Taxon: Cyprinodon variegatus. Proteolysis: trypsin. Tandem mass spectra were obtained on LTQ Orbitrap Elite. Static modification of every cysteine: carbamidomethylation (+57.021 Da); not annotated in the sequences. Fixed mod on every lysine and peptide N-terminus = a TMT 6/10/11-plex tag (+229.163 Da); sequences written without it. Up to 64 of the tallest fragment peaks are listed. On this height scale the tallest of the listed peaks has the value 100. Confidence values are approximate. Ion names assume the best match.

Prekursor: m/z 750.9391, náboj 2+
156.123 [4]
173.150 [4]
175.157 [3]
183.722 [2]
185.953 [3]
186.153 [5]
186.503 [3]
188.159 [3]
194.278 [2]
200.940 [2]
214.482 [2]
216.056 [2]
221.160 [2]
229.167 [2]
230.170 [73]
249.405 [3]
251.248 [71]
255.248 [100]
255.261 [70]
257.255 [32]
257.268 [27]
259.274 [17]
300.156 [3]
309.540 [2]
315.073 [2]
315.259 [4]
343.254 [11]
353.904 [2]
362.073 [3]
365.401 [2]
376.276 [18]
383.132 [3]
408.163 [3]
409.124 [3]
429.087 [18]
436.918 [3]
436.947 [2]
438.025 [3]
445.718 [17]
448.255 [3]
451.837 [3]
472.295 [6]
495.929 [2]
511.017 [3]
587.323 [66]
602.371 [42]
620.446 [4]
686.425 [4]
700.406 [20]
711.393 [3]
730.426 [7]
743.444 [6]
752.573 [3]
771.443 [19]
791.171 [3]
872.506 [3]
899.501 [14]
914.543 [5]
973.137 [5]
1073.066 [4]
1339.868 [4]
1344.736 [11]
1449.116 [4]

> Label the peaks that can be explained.
cleaved tag = 230.17, internal DLA = 300.16, a1 = 315.26, b1 = 343.25, y1 = 376.28, b2 = 472.30, b3 = 587.32, y3 = 602.37, b4 = 700.41, y4 = 730.43, a5 = 743.44, b5 = 771.44, b6 = 899.50, y6 = 914.54

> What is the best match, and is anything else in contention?
- LEDLAQPEK - 99%

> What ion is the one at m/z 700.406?
Assignment for m/z 700.406: b4, i.e. the first 4 residues (LEDL), charge 1+.